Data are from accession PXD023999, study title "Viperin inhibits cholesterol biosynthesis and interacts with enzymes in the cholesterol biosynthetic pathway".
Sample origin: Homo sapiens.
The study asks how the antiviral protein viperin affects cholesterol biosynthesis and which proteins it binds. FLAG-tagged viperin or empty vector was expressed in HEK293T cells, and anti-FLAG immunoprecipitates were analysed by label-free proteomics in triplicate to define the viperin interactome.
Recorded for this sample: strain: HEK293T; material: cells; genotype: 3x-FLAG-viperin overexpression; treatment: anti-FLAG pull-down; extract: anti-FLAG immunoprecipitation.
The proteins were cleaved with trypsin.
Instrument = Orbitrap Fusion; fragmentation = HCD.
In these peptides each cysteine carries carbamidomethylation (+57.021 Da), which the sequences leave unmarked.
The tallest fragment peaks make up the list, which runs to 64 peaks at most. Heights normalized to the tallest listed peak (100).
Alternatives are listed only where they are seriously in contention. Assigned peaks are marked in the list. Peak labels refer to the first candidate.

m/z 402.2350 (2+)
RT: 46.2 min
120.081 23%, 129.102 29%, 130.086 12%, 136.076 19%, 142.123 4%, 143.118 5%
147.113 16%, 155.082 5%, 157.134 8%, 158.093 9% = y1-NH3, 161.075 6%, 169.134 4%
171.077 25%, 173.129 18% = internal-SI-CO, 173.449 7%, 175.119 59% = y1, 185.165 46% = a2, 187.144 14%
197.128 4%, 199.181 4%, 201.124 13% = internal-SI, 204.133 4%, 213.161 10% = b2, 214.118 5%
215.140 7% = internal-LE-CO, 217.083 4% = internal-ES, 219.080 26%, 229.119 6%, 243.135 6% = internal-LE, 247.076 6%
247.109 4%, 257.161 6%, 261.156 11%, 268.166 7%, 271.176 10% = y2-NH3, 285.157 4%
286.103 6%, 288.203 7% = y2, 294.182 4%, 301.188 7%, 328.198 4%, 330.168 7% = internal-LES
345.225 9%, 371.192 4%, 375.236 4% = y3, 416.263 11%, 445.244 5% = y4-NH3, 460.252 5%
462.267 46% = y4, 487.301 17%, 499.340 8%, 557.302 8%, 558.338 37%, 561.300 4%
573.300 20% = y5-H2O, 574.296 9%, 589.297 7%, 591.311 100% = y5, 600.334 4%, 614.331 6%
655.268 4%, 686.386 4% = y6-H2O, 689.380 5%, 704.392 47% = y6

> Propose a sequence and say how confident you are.
VLESSIR (99%)

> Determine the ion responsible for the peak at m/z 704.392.
What appears at m/z 704.392 is y6, namely the last 6 residues (LESSIR), charge 1+.

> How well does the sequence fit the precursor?
Calculated m/z 402.2347 implies an error of +0.7 ppm.

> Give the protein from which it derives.
CCR4-NOT transcription complex subunit 1 (CNOT1, A5YKK6), residues 1242 to 1248.

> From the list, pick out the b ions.
b2.